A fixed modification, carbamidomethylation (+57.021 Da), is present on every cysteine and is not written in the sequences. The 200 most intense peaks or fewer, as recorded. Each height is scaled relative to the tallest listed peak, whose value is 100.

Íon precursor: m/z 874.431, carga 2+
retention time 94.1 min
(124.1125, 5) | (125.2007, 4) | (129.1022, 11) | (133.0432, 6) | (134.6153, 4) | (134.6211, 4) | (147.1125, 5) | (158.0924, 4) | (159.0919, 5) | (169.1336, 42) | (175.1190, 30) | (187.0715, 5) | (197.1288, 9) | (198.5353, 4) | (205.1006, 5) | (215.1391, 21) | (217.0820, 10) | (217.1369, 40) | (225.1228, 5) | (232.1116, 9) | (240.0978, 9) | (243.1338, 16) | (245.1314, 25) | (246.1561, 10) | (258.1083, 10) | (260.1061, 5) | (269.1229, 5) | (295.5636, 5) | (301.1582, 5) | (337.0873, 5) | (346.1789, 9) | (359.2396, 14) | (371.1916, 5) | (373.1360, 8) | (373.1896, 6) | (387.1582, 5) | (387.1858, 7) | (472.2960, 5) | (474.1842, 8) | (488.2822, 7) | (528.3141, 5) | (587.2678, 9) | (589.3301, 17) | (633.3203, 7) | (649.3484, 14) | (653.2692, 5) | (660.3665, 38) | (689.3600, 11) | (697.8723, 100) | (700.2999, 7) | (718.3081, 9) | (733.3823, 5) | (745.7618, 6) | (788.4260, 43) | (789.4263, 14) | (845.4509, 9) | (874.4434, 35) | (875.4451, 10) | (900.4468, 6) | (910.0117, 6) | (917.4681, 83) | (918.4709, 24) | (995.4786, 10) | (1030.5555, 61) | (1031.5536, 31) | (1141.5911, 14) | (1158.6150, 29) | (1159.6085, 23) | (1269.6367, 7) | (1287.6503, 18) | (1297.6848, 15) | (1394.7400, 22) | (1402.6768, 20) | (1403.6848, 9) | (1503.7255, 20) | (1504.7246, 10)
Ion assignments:
| m/z | ion |
|---|---|
| 175.1190 | y1 +R |
| 246.1561 | y2 +A |
| 359.2396 | y3 +L |
| 488.2822 | y4 +E |
| 589.3301 | y5 +T |
| 660.3665 | y6 +A |
| 788.4260 | y7 +Q |
| 917.4681 | y8 +E |
| 1030.5555 | y9 +L |
| 1158.6150 | y10 +Q |
| 1287.6503 | y11 +E |
| 1402.6768 | y12 +D |
| 1503.7255 | y13 +T |
| 245.1314 | b2 +LM |
| 346.1789 | b3 +T |
| 718.3081 | b6 +DEQ |
| 158.0924 | y1-NH3 |
| 900.4468 | y8-NH3 |
| 1141.5911 | y10-NH3 |
| 1269.6367 | y11-H2O |
| 700.2999 | b6-H2O |
| 217.1369 | a2 |
| 215.1391 | int. LE-CO |
| 217.0820 | int. TD |
| 225.1228 | int. LE-H2O |
| 240.0978 | int. EQ-H2O |
| 243.1338 | int. LE |
| 258.1083 | int. EQ |
| 371.1916 | int. EQL |
| 373.1360 | int. DEQ |
| 474.1842 | int. TDEQ |
| 789.4263 | y7+i |
| 918.4709 | y8+i |
| 1031.5536 | y9+i |
| 1159.6085 | y10+i |
| 1403.6848 | y12+i |
| 1504.7246 | y13+i |
Proposed peptides:
1. LMTDEQLEQATELAR, 99%
Mods: none | Elemental formula: C72H122N20O28S | Calculated monoisotopic mass: 1746.8458 Da | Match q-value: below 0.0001 | Protein match: Mitochondrial ribosomal protein S22 (mrps22, A0A8C4HUK2) | Position in protein: 87-101 | Organism: Dicentrarchus labrax | Order taken from the database: L1-M2

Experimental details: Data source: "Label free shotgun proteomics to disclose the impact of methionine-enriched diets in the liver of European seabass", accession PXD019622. The sample comes from Dicentrarchus labrax. Sample conditions: material: liver; time: 85 days of feeding. The sample was digested using trypsin. Instrument used: Q Exactive.